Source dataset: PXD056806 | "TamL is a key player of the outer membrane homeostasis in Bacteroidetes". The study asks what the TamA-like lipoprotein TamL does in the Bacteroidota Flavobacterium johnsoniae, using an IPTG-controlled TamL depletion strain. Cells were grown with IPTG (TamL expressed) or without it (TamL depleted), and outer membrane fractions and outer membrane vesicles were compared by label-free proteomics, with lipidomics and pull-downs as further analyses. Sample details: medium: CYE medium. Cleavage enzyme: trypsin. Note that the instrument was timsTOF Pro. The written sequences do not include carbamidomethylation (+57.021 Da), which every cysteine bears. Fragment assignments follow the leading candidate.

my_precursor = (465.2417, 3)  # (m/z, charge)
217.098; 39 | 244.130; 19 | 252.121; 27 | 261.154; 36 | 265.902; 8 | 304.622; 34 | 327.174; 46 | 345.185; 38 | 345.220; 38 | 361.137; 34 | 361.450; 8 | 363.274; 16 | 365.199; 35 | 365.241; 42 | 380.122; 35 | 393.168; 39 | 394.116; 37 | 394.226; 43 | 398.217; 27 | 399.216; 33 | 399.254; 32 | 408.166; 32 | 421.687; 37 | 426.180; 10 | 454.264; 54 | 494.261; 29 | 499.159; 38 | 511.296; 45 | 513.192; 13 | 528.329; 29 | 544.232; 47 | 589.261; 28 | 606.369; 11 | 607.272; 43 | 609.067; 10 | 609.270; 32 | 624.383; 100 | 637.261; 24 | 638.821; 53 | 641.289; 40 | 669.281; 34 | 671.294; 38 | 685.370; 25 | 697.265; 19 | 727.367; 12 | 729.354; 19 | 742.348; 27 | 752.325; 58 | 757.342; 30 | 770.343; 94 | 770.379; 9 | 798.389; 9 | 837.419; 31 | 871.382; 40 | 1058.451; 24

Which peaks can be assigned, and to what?
261.154 is y2, 398.217 is y3, 511.296 is y4, 624.383 is y5, 394.226 is y6^2, 607.272 is b5, 770.343 is b6, 244.130 is y2-NH3, 589.261 is b5-H2O, 752.325 is b6-H2O

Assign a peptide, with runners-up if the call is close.
TKFDDYLIHNK, confident

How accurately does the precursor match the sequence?
Theoretical m/z 465.2419; mass error -0.4 ppm.

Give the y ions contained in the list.
y2, y3, y4, y5 and y6.